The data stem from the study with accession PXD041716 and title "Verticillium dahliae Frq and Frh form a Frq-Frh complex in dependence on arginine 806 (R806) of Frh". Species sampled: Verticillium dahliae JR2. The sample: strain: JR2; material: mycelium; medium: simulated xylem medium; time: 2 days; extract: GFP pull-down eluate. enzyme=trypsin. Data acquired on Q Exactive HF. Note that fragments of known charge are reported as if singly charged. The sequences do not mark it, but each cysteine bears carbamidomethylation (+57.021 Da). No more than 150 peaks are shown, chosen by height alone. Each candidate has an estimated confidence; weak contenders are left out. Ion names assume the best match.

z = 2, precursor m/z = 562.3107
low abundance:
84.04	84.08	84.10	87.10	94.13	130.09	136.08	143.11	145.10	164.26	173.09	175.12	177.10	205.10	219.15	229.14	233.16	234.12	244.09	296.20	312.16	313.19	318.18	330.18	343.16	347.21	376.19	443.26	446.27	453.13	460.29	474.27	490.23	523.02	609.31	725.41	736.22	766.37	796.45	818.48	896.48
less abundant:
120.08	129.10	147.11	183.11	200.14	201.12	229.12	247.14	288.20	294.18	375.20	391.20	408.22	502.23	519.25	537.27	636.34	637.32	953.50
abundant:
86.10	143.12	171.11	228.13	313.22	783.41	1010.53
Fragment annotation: y1 +K (147.11); y2 +F (294.18); y3 +N (408.22); y4 +E (537.27); y5 +V (636.34); y6 +F (783.41); y7 +L (896.48); y8 +G (953.50); y9 +G (1010.53); b2 +LG (171.11); b3 +G (228.13); y1-H2O (129.10); y1-NH3 (130.09); y3-NH3 (391.20); y4-H2O (519.25); y6-NH3 (766.37); a2 (143.12); a3 (200.14); VE-CO internal (201.12); FV-CO internal (219.15); VE internal (229.12); EN internal (244.09); FV internal (247.14); GLF internal (318.18); VEN internal (343.16); GGLF internal (375.20); FVEN internal (490.23); imm. E-H2O (84.04); imm. K-NH3 (84.08); imm. L/I (86.10); imm. F (120.08); imm. L/I M+1 (87.10); b3 M+1 (229.14)
Top candidate: LGGLFVENFK (0.99)
Modified residues: none; Bonds covered: 9 of 9; Observed mass: 1122.607 Da